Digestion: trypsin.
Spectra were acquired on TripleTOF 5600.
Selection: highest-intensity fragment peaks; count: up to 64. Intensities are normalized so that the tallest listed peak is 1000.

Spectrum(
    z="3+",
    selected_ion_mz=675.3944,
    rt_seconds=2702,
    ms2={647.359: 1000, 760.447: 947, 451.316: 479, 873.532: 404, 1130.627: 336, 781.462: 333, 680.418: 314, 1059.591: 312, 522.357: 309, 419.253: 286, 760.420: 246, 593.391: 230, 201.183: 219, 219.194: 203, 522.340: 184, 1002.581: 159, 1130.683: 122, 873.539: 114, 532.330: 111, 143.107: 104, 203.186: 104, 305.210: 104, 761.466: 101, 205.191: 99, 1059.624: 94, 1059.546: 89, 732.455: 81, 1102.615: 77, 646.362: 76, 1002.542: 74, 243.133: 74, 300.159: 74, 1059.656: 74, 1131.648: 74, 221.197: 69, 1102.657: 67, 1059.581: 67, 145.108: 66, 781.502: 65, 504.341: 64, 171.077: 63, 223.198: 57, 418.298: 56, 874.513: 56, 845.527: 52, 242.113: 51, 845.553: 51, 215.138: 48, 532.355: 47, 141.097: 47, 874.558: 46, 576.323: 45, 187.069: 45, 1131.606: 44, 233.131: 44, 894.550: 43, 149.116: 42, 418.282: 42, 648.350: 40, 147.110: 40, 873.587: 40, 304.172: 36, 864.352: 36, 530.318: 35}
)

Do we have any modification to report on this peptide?
Affirmative: an iTRAQ 8-plex tag on the N-terminus and an iTRAQ 8-plex tag on K14.

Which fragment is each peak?
187.069 = int. EG | 215.138 = int. IT | 243.133 = int. LE | 305.210 = tag ion | 419.253 = b1 | 451.316 = y1 | 504.341 = a2 | 522.357 = y2 | 532.330 = b2 | 576.323 = y9++ | 593.391 = y3 | 647.359 = b3 | 680.418 = y4 | 732.455 = a4 | 760.447 = b4 | 781.462 = y5 | 873.532 = b5 | 894.550 = y6 | 1002.581 = b6 | 1059.591 = b7 | 1130.627 = b8

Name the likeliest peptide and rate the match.
(itraq8)-NLDLLEGAITSAAK(itraq8), probability 0.99

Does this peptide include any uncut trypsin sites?
No missed cleavages.

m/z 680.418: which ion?
Identity of m/z 680.418: y4 - the last 4 residues (SAAK), charge 1+.

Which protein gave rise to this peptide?
Pantetheinase (VNN1, A0ABI7XA64), residues 57 to 70.